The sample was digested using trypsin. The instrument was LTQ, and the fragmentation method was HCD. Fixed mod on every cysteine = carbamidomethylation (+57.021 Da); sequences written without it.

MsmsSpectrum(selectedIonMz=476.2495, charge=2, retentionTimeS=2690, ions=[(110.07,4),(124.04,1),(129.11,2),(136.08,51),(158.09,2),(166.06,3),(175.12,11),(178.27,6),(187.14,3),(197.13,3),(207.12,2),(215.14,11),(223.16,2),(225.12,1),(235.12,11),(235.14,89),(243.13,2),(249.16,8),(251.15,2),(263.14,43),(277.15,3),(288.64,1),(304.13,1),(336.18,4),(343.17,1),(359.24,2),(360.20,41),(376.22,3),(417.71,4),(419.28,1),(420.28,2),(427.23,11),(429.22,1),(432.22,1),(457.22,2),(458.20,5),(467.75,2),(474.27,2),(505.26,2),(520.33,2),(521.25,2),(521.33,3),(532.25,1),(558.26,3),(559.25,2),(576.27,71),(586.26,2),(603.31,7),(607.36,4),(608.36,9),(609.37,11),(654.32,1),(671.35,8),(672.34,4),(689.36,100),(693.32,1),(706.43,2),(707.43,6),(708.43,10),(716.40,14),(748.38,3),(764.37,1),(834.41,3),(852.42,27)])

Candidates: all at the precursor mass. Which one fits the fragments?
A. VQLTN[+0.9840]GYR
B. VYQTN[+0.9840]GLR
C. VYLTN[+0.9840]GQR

Answer: C, VYLTN[+0.9840]GQR. Count of matched b and y ions: 2 for A, 4 for B and 8 for C.

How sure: 99%
Peak identities: {"136.08": "immonium Y", "158.09": "y_1-NH3+", "175.12": "y_1+", "187.14": "internal LT-CO", "197.13": "internal LT-H2O", "215.14": "internal LT", "235.14": "a_2+", "249.16": "internal YL-CO", "263.14": "b_2+", "277.15": "internal YL", "288.64": "y_5++", "336.18": "y_6-H2O++", "343.17": "y_3-NH3+", "360.20": "y_3+", "376.22": "b_3+", "417.71": "y_7-H2O++", "457.22": "y_4-H2O+", "458.20": "y_4-NH3+", "558.26": "y_5-H2O+", "559.25": "y_5-NH3+", "576.27": "y_5+", "671.35": "y_6-H2O+", "672.34": "y_6-NH3+", "689.36": "y_6+", "834.41": "y_7-H2O+", "852.42": "y_7+"}